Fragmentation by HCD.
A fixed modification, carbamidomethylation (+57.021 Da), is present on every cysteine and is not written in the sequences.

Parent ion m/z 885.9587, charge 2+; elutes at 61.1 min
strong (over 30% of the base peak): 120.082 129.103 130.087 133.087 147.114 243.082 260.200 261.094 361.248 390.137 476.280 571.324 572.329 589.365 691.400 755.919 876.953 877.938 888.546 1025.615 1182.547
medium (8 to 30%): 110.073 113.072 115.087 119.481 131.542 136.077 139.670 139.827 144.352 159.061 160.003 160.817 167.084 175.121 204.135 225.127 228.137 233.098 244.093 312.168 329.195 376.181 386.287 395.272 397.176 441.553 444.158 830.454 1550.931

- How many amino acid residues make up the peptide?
  The peptide is 15 residues long.

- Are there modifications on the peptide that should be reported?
  None to report.

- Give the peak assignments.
    147.114 y1
  260.200 y2
  361.248 y3
  476.280 y4
  589.365 y5
  888.546 y8
  1025.615 y9
  691.400 y12++
  755.919 y13++
  261.094 b2
  390.137 b3
  1182.547 b10
  129.103 y1-H2O
  130.087 y1-NH3
  572.329 y5-NH3
  243.082 b2-H2O
  233.098 a2
  876.953 precursor-H2O++
  228.137 internal LN
  110.073 imm(H)

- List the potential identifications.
  EMELNEHSLVIDTLK (99%)